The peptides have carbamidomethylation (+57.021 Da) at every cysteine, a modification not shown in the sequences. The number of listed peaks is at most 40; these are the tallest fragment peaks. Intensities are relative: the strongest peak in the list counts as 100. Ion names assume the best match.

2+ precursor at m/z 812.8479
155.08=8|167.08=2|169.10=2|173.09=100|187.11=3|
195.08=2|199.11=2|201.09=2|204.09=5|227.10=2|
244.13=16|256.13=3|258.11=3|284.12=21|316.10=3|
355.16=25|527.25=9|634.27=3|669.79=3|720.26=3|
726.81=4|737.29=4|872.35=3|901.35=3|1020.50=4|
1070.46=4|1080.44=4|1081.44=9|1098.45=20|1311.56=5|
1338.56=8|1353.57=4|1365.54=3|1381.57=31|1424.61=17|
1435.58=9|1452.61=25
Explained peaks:
y3: 244.13
b2: 173.09
b13: 1381.57
b14: 1452.61
b2-H2O: 155.08
a13: 1353.57
a14: 1424.61
Best candidate: ATSELGLTDMDCSAGP, probability 90%
Modified residues: only the fixed ones
Matched intensity: 54%
Bonds covered: 3 of 15
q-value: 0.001
Stretches of unproven order: A1-T2, S3-S13, G15-P16

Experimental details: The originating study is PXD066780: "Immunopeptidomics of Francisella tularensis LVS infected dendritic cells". Digestion enzyme: none used. Acquired on Q Exactive.